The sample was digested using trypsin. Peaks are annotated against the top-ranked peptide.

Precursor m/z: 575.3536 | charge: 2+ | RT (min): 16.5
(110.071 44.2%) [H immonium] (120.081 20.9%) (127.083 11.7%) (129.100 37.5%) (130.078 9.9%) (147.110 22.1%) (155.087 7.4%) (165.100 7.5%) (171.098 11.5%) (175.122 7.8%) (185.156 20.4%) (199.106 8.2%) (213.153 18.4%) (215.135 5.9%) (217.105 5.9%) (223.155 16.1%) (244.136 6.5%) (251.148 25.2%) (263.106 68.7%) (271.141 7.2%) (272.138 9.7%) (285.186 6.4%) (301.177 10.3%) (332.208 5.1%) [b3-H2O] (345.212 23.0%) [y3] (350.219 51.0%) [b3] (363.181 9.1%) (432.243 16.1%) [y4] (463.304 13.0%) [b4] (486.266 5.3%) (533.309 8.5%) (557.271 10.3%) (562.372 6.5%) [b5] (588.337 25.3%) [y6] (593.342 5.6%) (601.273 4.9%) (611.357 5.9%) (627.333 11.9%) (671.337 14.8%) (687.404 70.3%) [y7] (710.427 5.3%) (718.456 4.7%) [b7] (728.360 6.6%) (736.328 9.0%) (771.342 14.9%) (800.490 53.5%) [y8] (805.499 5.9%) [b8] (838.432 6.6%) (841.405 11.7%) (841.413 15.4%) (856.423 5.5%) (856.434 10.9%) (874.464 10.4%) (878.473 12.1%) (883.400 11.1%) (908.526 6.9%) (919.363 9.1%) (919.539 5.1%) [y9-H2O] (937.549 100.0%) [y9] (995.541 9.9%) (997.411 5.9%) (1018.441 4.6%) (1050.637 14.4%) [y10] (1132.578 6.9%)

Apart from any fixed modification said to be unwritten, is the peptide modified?
No modifications to list.

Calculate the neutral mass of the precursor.
The neutral mass is 1148.693 Da, from (m/z − 1.00728) × 2.

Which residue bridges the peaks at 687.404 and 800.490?
Peak-to-peak difference 113.086; matches leucine or isoleucine (L/I), residue mass 113.084.

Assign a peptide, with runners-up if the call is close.
VLHIVGVSPTK - almost certain

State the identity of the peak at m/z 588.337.
The signal at m/z 588.337 corresponds to y6, namely the last 6 residues (GVSPTK), charge 1+.

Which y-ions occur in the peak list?
y3, y4, y6, y7, y8, y9 and y10.

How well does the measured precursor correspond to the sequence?
Compared with the calculated m/z (575.3531), the error amounts to +0.8 ppm.